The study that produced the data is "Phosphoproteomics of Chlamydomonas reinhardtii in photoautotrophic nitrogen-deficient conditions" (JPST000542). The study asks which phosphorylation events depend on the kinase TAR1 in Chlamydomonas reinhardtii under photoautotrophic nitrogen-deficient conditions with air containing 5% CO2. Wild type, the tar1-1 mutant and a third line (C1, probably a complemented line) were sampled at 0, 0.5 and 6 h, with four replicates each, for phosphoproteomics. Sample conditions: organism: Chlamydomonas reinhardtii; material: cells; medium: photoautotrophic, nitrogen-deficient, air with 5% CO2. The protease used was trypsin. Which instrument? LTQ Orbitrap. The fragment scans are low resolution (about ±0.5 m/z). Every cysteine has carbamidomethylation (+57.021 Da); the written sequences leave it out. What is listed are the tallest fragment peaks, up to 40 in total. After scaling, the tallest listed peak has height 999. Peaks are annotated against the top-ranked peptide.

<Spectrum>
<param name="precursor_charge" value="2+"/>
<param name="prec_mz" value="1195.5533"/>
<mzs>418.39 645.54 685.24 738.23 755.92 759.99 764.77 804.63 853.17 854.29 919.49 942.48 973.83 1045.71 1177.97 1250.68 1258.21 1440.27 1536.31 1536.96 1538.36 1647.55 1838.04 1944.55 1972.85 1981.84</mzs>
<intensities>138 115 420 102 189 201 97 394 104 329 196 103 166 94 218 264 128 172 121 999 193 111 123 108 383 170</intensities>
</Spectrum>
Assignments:
418.39	y(4)
645.54	y(6) +QV
1045.71	y(10)
1536.96	y(15)
804.63	y(16)++ +A
1838.04	y(18) +DD
919.49	y(18)++
854.29	b(7)
1972.85	b(18)
685.24	b(6)-H3PO4
853.17	y(17)-H2O++ or b(8)-H3PO4
Proposed peptide: (ac)-S(ph)DIDDDAPPPLSSLAEQVSALK, high, 90%
Formula: C99H161N24O42P | Calculated mass: 2389.0938 Da | Share of listed intensity explained: 58% | Neutral mass: 2389.092 Da | Residues whose order the peaks leave open: S1-D4, P8-S12, S13-E16, Q17-V18, S19-K22